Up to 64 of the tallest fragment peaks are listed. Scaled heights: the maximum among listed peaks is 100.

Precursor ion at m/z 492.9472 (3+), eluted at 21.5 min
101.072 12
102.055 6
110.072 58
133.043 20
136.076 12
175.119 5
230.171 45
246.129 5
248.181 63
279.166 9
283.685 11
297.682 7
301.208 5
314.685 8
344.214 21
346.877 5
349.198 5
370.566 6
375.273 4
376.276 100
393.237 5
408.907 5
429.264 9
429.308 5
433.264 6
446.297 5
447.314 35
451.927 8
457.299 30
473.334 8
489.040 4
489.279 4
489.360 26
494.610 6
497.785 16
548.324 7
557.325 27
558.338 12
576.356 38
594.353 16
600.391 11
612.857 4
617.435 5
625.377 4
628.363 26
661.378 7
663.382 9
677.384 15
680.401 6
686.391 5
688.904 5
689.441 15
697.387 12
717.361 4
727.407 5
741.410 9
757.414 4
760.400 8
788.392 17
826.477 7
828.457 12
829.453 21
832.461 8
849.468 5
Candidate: [TMT6plex]-AQQAC[Carbamidomethyl]IEAK[TMT6plex]
Confidence: firm, 99%
Modifications: a TMT 6/10/11-plex tag on the N-terminus, carbamidomethylation on C5 and a TMT 6/10/11-plex tag on K9 | Molecular formula: C57[13C]8H111N15[15N]2O19S | Calculated mass: 1475.8172 Da | Intensity explained: 41% | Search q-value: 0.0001 | Protein match: E3 ubiquitin-protein ligase CHIP (Stub1, A6HD62) | Position in protein: 196-204 | Observed mass: 1475.820 Da
Fragment annotation:
101.072 12 imm Q
102.055 6 imm E
110.072 58 ?
133.043 20 imm C(cam)
136.076 12 ?
175.119 5 ?
230.171 45 tag ion
246.129 5 ?
248.181 63 ?
279.166 9 ?
283.685 11 ?
297.682 7 ?
301.208 5 b1
314.685 8 ?
344.214 21 ?
346.877 5 ?
349.198 5 ?
370.566 6 ?
375.273 4 ?
376.276 100 y1
393.237 5 ?
408.907 5 ?
429.264 9 b2
429.308 5 ?
433.264 6 ?
446.297 5 ?
447.314 35 y2
451.927 8 ?
457.299 30 ?
473.334 8 ?
489.040 4 ?
489.279 4 ?
489.360 26 ?
494.610 6 ?
497.785 16 ?
548.324 7 ?
557.325 27 b3
558.338 12 ?
576.356 38 y3
594.353 16 ?
600.391 11 ?
612.857 4 ?
617.435 5 ?
625.377 4 ?
628.363 26 b4
661.378 7 ?
663.382 9 ?
677.384 15 ?
680.401 6 ?
686.391 5 ?
688.904 5 ?
689.441 15 y4
697.387 12 ?
717.361 4 ?
727.407 5 ?
741.410 9 ?
757.414 4 ?
760.400 8 a5
788.392 17 b5
826.477 7 ?
828.457 12 ?
829.453 21 ?
832.461 8 ?
849.468 5 y5

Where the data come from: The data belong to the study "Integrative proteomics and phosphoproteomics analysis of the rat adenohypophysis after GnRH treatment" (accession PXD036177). The sample derives from Rattus norvegicus. The study asks how gonadotropin-releasing hormone (GnRH) stimulation changes protein abundance and protein phosphorylation in the rat adenohypophysis, in relation to FSH synthesis and secretion. Male rats received a GnRH analog (gonadorelin) or served as negative controls, three pooled replicates per group. Samples were TMT-labelled, combined, fractionated by high-pH HPLC and analysed for the proteome and an IMAC-enriched phosphoproteome. The sample: material: adenohypophysis; multiplexed conditions: negative control and GnRH (gonadorelin) treated. The digestion used trypsin. Spectra were recorded on Q Exactive HF using HCD fragmentation.